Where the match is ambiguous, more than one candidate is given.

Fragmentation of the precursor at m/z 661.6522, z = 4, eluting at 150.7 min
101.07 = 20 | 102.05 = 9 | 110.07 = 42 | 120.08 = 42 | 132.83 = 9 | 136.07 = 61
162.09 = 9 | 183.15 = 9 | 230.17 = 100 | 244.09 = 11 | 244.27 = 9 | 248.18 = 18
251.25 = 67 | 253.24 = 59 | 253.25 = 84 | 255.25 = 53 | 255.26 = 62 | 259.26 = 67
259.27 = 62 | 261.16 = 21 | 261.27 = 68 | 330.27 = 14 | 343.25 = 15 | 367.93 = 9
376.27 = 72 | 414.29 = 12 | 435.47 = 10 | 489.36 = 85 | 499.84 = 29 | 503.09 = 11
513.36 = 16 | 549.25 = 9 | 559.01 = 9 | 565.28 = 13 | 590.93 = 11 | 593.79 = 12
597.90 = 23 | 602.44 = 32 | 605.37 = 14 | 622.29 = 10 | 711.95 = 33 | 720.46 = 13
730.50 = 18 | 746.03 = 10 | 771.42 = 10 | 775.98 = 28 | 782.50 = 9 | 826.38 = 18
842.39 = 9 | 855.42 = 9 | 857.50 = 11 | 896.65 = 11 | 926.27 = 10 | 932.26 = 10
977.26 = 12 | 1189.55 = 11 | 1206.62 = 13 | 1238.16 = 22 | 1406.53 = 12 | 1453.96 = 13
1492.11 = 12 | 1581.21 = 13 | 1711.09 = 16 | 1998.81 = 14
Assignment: [TMT6plex]-IAVQK[TMT6plex]PVLDQYAEQLIK[TMT6plex] (confidence 0.99)
Modifications: a TMT 6/10/11-plex tag on the N-terminus, a TMT 6/10/11-plex tag on K5 and a TMT 6/10/11-plex tag on K17 | Molecular formula: C114[13C]12H210N25[15N]3O32 | Calculated mass: 2642.5980 Da | Bonds covered: 12 of 16 | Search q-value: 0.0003 | Protein: 2-oxoglutarate dehydrogenase, mitochondrial (MGAL_10B090584, A0A8B6D0A9) | Position in protein: 505-521 | Organism: Mytilus galloprovincialis | Precursor neutral mass: 2642.580 Da
Annotation: y1 at 376.27; y2 at 489.36; y3 at 602.44; y4 at 730.50; b1 at 343.25; b2 at 414.29; b3 at 513.36; b5++ at 499.84; b7++ at 597.90; b9++ at 711.95; b10++ at 775.98; b11++ at 857.50; Imm-Q at 101.07; Imm-E at 102.05; Imm-Y at 136.07; intact tag at 230.17

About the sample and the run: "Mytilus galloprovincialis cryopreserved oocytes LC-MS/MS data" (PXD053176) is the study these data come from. The sample under study is from Mytilus galloprovincialis. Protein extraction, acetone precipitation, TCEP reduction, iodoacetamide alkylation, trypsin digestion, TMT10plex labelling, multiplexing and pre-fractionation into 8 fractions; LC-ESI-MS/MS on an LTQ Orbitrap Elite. Cleavage enzyme: trypsin. Instrument used: LTQ Orbitrap Elite.